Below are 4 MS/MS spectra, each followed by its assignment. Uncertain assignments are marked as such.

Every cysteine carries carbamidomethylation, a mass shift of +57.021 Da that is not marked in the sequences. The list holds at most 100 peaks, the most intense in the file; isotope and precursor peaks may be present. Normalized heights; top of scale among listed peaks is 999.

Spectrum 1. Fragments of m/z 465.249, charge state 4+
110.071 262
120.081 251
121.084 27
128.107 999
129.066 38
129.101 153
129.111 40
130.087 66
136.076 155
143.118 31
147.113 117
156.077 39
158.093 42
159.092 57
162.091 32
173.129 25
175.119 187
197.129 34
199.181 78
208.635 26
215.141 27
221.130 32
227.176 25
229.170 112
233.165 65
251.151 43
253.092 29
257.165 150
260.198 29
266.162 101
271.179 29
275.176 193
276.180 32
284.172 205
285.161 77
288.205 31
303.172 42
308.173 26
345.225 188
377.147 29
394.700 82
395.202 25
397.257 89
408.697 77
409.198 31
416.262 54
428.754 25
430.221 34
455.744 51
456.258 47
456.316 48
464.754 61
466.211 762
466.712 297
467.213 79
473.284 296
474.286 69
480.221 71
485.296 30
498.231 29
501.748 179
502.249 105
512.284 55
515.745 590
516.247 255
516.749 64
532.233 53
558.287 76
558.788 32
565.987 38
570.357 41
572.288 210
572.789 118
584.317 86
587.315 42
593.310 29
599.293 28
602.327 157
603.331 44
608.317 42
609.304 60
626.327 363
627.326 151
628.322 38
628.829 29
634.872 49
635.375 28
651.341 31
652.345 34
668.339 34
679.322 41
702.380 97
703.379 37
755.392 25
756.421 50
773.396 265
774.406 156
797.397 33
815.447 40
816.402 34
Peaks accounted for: 175.119 y1, 288.205 y2, 345.225 y3, 416.262 y4, 208.635 y4++, 473.284 y5, 602.327 y6, 679.322 b7, 408.697 b8++, 515.745 b10++, 572.288 b11++, 158.093 y1-NH3, 271.179 y2-NH3, 456.258 y5-NH3, 584.317 y6-H2O, 110.071 Imm-H, 409.198 b8++ isotope, 474.286 y5 isotope, 516.247 b10++ isotope, 516.749 b10++ 2nd isotope, 572.789 b11++ isotope, 603.331 y6 isotope
Peptide candidates:
  GGRHP[+15.9949]SAHDVILEGAGLR (confidence 35%)
  GGRH[+15.9949]PSAHDVILEGAGLR (confidence 30%)
  GGRHPSAH[+15.9949]DVILEGAGLR (confidence 5%)
  anything else (confidence 30%)
Localization is not certain.

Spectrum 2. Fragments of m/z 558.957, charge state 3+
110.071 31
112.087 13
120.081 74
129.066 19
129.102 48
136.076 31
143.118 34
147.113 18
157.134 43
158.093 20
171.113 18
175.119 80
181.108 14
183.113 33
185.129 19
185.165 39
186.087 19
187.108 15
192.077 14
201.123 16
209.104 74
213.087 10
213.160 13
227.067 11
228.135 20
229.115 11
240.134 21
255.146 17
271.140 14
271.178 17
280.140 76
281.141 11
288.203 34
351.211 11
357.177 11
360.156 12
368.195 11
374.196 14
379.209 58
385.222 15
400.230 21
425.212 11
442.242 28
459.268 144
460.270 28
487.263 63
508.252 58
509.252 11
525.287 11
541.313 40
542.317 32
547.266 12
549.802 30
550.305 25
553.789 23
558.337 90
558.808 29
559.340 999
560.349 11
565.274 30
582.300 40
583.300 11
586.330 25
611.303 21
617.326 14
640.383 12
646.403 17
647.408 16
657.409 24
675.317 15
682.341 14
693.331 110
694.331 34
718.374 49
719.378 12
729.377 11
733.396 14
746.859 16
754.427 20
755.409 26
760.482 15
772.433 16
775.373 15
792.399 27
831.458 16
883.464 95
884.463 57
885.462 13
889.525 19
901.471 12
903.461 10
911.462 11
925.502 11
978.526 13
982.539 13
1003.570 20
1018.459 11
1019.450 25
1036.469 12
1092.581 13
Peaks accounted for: 175.119 y1, 288.203 y2, 459.268 y4, 657.409 y6, 772.433 y7, 883.464 y8, 982.539 y9, 209.104 b2, 280.140 b3, 379.209 b4, 508.252 b5, 565.274 b6, 693.331 b7, 792.399 b8, 1018.459 b10, 158.093 y1-NH3, 271.178 y2-NH3, 385.222 y3-NH3, 541.313 y5-NH3, 640.383 y6-NH3, 754.427 y7-H2O, 755.409 y7-NH3, 1092.581 y10-H2O, 547.266 b6-H2O, 675.317 b7-H2O, 775.373 b8-NH3, 181.108 a2, 143.118 int AV-CO, 171.113 int AV, 186.087 int GQ, 227.067 int E[-18.0106]D, 228.135 int QV, 271.140 int VGN, 357.177 int AVEG, 110.071 Imm-H, 112.087 Imm-R-NH3, 281.141 b3 isotope, 460.270 y4 isotope, 509.252 b5 isotope, 694.331 b7 isotope, 884.463 y8 isotope, 885.462 y8 2nd isotope
Peptide candidates:
  AHAVEGQVE[-18.0106]DVVGNLR (confidence 50%)
  AHAVEGQVED[-18.0106]VVGNLR (confidence 40%)
Localization is not certain.
Organism: Homo sapiens

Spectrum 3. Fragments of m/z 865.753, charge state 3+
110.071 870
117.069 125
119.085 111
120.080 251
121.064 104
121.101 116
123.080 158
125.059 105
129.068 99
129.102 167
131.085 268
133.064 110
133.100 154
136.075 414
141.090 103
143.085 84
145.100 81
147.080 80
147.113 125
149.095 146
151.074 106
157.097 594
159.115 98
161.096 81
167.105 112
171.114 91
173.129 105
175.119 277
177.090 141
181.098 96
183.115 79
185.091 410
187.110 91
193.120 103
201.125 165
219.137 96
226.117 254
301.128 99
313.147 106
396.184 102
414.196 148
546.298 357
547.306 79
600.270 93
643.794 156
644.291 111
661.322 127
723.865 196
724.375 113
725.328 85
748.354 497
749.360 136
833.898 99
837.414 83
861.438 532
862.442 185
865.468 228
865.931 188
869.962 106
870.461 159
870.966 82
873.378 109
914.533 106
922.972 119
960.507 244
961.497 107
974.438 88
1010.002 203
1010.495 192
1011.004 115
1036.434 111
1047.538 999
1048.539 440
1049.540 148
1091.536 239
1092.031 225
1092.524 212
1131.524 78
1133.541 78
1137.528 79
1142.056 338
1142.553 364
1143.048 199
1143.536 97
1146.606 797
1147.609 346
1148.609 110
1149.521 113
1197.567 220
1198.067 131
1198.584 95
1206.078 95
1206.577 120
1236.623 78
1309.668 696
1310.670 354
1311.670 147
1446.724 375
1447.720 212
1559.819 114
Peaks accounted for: no assignments
Peptide candidates: not identified

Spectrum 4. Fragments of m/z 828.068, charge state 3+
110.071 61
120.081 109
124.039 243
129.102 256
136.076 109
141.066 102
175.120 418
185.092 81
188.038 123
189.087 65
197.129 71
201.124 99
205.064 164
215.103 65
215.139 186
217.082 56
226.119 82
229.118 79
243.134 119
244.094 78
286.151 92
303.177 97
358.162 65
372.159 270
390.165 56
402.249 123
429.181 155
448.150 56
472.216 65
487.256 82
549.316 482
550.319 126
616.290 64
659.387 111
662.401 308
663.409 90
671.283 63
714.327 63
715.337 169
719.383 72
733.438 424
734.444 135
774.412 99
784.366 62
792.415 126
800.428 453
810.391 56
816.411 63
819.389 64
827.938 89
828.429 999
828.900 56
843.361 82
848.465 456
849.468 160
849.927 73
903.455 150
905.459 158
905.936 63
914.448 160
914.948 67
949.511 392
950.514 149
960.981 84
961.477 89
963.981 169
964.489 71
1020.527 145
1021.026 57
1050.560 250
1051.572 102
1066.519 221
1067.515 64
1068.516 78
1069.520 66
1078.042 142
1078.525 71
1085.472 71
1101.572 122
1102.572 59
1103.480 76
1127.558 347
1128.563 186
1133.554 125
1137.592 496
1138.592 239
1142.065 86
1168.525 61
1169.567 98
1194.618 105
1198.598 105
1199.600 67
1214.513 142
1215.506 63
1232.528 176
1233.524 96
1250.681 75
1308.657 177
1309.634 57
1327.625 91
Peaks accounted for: 175.120 y1, 303.177 y2, 402.249 y3, 549.316 y4, 662.401 y5, 733.438 y6, 848.465 y7, 949.511 y8, 1050.560 y9, 1137.592 y10, 1250.681 y11, 243.134 b2, 1103.480 b9, 1232.528 b10, 286.151 y2-NH3, 960.981 y16-H2O++, 372.159 b3-H2O, 429.181 b4-H2O, 1085.472 b9-H2O, 1168.525 b10-CH4SO, 1214.513 b10-H2O, 215.139 a2, 189.087 int ST, 201.124 int IS, 205.064 int M[+15.9949]G, 217.082 int TD, 358.162 int DEI, 120.081 Imm-F, 550.319 y4 isotope, 663.409 y5 isotope, 734.444 y6 isotope, 849.468 y7 isotope, 950.514 y8 isotope, 961.477 y16-H2O++ isotope, 1051.572 y9 isotope, 1138.592 y10 isotope, 1215.506 b10-H2O isotope, 1233.524 b10 isotope
Peptide candidates:
  ELM[+15.9949]GPW[+15.9949]NKDEISTTDAIFVQR (confidence 55%)
  ELM[+15.9949]GP[+15.9949]WNKDEISTTDAIFVQR (confidence 15%)
  anything else (confidence 30%)
Localization is not certain.

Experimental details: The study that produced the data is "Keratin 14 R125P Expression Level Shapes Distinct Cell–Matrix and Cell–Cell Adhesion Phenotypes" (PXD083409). Sampled organism(s): Homo sapiens. Digestion enzyme: trypsin. Acquisition was done on Q Exactive HF.